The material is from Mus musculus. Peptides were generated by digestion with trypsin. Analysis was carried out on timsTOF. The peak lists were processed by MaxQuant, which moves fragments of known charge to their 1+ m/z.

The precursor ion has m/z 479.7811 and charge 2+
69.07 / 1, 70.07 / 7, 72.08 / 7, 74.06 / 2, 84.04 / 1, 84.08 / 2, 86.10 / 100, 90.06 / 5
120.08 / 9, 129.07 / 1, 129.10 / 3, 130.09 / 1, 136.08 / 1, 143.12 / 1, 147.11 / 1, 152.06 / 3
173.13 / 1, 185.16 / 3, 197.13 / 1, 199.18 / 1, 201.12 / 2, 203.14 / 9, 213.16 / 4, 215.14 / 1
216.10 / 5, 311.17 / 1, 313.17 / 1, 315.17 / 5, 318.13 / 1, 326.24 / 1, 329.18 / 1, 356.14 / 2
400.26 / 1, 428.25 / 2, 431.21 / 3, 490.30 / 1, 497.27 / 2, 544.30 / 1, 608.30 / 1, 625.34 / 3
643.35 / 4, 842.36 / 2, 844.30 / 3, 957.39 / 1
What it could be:
* TNVIQSLLA, probability 99%
Modified residues: none
Formula: C42H75N11O14
Calculated monoisotopic mass: 957.5495 Da
Error: -1.9 ppm
Intensity explained: 70%
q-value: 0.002
Observed mass: 957.548 Da
Labelled peaks: imm L/I = 86.10, y2 = 203.14, imm V = 72.08, y1 = 90.06, b3 = 315.17, b2 = 216.10, int. VI = 213.16, int. VI-CO = 185.16, b4 = 428.25, int. SL = 201.12, a1 = 74.06, imm Q-NH3 = 84.04, int. IQS-H2O = 311.17, int. IQS = 329.18, a4 = 400.26, int. SL-CO = 173.13